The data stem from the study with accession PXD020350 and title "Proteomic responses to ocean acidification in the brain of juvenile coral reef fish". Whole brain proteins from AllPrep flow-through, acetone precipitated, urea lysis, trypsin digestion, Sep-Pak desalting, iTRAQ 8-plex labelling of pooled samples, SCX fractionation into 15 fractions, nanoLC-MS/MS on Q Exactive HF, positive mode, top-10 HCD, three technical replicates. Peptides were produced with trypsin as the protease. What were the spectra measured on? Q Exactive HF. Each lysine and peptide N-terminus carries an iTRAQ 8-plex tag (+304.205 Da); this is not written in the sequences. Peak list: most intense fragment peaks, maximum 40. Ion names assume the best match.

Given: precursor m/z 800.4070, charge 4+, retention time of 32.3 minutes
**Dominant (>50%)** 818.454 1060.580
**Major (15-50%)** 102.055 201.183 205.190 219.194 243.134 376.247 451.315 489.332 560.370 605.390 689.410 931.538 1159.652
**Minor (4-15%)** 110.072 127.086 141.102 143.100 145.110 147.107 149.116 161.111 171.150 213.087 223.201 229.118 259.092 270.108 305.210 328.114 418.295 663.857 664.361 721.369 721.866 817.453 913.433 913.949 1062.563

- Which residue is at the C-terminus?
  Residue: lysine (K).

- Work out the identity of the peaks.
  b5+ 818.454; b7+ 1060.580; b2+ 489.332; imm. E 102.055; b4+ 689.410; b1+ 376.247; b6+ 931.538; b3+ 560.370; internal EI 243.134; y3+ 605.390; b8+ 1159.652; y1+ 451.315; tag ion 305.210; y9++ 13C 664.361; y9++ 663.857; y14++ 913.433; internal PD 213.087; internal EE 259.092; y10++ 13C 721.866; y10++ 721.369; internal PDD 328.114; internal EV 229.118; internal DGP 270.108

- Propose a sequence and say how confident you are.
  * AIAEEIEVVDGPDDN(deam)GEMFTRPGK	probable, 95%

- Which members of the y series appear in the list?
  y1, y3, y9, y10 and y14.